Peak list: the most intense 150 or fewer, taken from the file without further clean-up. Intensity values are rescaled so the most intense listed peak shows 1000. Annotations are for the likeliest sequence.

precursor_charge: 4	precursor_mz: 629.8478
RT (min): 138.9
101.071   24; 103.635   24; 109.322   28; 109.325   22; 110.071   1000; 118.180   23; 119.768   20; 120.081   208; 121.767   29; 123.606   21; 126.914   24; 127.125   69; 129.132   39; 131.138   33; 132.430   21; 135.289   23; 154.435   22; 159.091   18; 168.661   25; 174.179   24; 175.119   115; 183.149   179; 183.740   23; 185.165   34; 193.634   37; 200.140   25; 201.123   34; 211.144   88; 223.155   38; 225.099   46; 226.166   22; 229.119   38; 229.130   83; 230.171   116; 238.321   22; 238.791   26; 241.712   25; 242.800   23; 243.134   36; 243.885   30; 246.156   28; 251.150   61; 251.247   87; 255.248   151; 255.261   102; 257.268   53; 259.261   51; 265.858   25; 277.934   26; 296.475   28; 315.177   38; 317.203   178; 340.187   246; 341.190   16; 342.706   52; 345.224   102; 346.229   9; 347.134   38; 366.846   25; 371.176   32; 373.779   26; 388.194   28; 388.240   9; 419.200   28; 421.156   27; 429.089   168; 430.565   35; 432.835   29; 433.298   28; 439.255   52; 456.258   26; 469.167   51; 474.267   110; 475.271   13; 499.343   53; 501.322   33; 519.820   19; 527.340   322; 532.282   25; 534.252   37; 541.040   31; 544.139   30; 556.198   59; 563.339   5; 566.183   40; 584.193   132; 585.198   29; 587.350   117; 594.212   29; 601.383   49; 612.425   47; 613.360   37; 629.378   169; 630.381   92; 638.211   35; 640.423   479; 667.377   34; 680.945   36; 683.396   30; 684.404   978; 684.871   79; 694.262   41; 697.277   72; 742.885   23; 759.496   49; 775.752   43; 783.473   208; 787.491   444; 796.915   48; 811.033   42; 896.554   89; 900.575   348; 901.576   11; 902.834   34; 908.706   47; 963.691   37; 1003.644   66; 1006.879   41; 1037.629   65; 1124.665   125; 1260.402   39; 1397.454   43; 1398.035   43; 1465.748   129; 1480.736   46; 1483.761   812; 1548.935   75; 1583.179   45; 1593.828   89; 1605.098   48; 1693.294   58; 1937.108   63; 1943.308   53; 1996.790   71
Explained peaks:
- 175.119: y1 +R
- 246.156: y2 +A
- 345.224: y3 +V
- 474.267: y4 +E
- 587.350: y5 +I
- 684.404: y6 +P
- 342.706: y6++
- 783.473: y7 +V
- 896.554: y8 +L
- 317.203: b1 +[TMT6plex]-S
- 527.340: b3 +PI
- 640.423: b4 +L
- 787.491: b5 +F
- 900.575: b6 +L
- 1037.629: b7 +H
- 1124.665: b8 +S
- 684.871: b10++ +ED
- 1483.761: b11 +D
- 229.130: y2-NH3
- 456.258: y4-H2O
- 667.377: y6-NH3
- 1465.748: b11-H2O
- 499.343: a3
- 612.425: a4
- 759.496: a5
- 183.149: int(PI-CO)
- 201.123: int(EV-CO)
- 211.144: int(PI)
- 223.155: int(LH-CO)
- 225.099: int(HS)
- 229.119: int(EV)
- 243.134: int(IE)
- 251.150: int(LH)
- 340.187: int(PIE)
- 439.255: int(VPIE)
- 469.167: int(HSED)
- 110.071: imm. H
- 120.081: imm. F
- 230.171: tag ion
- 127.125: reporter ion
- 129.132: reporter ion
- 131.138: reporter ion
- 341.190: int(PIE) isotope
- 346.229: y3 isotope
- 475.271: y4 isotope
- 901.576: b6 isotope
Best candidate: [TMT6plex]-SPILFLHSEDDHLVPIEVAR
Chance of being right: 99%
Lower-ranked matches: nothing close
Formula: C112[13C]4H183N28[15N]O33 | Monoisotopic mass: 2515.3638 Da | Intensity explained: 67% | Cleavages seen: 17 of 19 | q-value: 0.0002 | Source protein: Si:ch211-117n7.7 (A0A3Q2DRQ7) | Taxon: Cyprinodon variegatus | Observed mass: 2515.362 Da | Residues whose order the peaks leave open: P2-I3, E9-D10

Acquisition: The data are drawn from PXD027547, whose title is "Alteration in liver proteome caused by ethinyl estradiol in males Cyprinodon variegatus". Biological source: Cyprinodon variegatus. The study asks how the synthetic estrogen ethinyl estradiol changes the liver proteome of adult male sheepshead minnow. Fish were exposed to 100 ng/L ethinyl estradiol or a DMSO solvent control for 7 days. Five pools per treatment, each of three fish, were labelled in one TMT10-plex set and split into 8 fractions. The sample: run type: fraction series; material: liver; sex: male; TMT mix: 5 ethinyl estradiol 100 ng/L pools and 5 solvent control (DMSO) pools; time: 7 days exposure. The protease here was trypsin. Run on LTQ Orbitrap Elite.